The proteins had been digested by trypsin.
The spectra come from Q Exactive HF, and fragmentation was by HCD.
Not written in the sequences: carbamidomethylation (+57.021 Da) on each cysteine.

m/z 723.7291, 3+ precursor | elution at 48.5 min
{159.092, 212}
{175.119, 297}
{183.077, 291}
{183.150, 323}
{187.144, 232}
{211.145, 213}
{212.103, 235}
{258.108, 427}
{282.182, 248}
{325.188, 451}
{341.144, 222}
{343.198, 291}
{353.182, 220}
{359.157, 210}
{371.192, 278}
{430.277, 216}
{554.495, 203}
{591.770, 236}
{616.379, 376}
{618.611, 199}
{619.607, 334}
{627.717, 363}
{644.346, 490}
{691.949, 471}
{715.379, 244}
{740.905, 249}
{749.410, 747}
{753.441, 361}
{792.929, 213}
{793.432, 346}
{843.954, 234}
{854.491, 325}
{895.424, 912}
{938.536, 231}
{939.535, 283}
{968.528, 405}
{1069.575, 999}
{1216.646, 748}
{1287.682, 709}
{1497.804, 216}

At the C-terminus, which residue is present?
The residue is arginine (R).

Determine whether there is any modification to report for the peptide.
No modification to report.

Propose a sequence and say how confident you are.
EAGLLTSPIAFTNTHSVGVVR
Estimated confidence: 99%

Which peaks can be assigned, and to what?
175.119 y1, 430.277 y4, 616.379 y6, 753.441 y7, 854.491 y8, 968.528 y9, 1069.575 y10, 1216.646 y11, 1287.682 y12, 644.346 y12²⁺, 749.410 y14²⁺, 792.929 y15²⁺, 258.108 b3, 371.192 b4, 740.905 y14-NH3²⁺, 183.077 b2-H2O, 353.182 b4-H2O, 343.198 a4, 183.150 internal PI-CO, 211.145 internal PI, 282.182 internal PIA, 793.432 y15²⁺ isotope

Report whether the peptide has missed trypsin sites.
The peptide contains none.